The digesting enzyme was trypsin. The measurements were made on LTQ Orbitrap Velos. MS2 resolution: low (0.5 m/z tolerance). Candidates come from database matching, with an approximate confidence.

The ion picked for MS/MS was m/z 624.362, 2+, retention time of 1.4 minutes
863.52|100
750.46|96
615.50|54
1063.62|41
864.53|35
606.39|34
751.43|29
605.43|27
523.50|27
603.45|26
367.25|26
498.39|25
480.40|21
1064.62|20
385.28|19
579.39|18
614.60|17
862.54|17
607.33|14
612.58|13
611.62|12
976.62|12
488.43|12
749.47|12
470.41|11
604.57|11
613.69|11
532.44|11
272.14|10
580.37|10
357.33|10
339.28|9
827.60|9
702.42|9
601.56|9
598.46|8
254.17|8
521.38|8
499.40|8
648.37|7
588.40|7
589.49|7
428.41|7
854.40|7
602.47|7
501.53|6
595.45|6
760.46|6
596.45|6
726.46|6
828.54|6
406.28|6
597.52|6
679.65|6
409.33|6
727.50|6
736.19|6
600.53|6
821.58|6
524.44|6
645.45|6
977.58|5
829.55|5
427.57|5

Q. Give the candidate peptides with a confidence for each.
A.
1. LASIIFDDILK: 0.99

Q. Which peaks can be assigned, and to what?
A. 254.17: b3-H2O, 272.14: b3, 357.33: a4, 367.25: b4-H2O, 385.28: b4, 470.41: a5 or y4-H2O, 480.40: b5-H2O, 488.43: y4, 498.39: b5, 499.40: b5 M+1, 523.50: y9-H2O^2, 532.44: y9^2, 603.45: y5, 604.57: y5 M+1, 615.50: prec-H2O^2, 645.45: b6, 750.46: y6, 751.43: y6 M+1, 760.46: b7, 863.52: y7, 864.53: y7 M+1, 976.62: y8, 977.58: y8 M+1, 1063.62: y9, 1064.62: y9 M+1